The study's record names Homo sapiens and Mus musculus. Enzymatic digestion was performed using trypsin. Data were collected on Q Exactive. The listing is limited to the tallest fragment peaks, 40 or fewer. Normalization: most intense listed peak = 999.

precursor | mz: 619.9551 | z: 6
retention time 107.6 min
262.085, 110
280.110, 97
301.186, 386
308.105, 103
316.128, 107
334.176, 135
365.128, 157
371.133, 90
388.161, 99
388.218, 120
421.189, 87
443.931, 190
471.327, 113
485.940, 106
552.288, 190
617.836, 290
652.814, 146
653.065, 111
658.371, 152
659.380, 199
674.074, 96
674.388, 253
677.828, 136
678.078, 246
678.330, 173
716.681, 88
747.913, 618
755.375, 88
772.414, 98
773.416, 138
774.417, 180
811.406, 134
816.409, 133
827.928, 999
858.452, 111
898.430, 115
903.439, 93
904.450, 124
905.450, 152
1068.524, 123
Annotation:
301.19: y3 +PGK
388.22: y4 +S
716.68: y19^3
816.41: y22^3 +SVL
903.44: y24^3 +TC[Carbamidomethyl]
388.16: b3 +SNW
904.45: y16-NH3^2
371.13: b3-NH3
Peptide call: SNWEAGNTFTC[Carbamidomethyl]SVLHEGLHNH[Oxidation]HTEKSLSHSPGK (prob. 5%); SNWEAGNTFTC[Carbamidomethyl]SVLH[Oxidation]EGLHNHHTEKSLSHSPGK (prob. 5%); SNWEAGNTFTC[Carbamidomethyl]SVLHEGLH[Oxidation]NHHTEKSLSHSPGK (prob. 5%); SNWEAGNTFTC[Carbamidomethyl]SVLHEGLHNHH[Oxidation]TEKSLSHSPGK (prob. 5%)
Positional isomers that this scan does not fully resolve.
Neutral mass: 3713.687 Da